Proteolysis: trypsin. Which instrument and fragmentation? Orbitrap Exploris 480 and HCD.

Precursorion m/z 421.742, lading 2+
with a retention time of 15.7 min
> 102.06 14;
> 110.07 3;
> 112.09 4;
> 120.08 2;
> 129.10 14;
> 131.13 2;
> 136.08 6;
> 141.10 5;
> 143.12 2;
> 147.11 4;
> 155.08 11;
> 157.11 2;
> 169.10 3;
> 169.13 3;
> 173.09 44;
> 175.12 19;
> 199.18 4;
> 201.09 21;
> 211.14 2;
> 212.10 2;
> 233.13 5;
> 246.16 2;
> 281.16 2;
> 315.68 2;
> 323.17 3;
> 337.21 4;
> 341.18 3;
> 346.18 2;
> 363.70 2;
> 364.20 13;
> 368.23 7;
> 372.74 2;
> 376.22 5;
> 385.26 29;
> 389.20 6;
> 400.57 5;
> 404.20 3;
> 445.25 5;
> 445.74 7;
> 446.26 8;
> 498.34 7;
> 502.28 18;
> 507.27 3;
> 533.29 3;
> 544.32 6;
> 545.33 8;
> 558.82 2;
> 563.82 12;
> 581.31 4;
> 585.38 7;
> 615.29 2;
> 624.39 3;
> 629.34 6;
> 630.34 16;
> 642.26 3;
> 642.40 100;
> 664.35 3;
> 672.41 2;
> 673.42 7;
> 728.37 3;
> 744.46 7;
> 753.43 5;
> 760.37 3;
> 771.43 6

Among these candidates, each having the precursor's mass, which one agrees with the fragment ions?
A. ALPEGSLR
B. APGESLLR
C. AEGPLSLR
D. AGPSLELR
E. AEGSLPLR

The peptide is AEGSLPLR (E). Match counts for b and y ions: 2 for A, 3 for B, 5 for C, 2 for D and 7 for E.

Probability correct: 99%
Peak annotations: 642.40 is y6 | 173.09 is a2 | 385.26 is y3 | 201.09 is b2 | 175.12 is y1 | 102.06 is imm. E | 585.38 is y5 | 368.23 is y3-17 | 498.34 is y4 | 771.43 is y7 | 753.43 is y7-18 | 112.09 is imm. R-17 | 624.39 is y6-18 | 211.14 is int(LP) | 157.11 is y1-18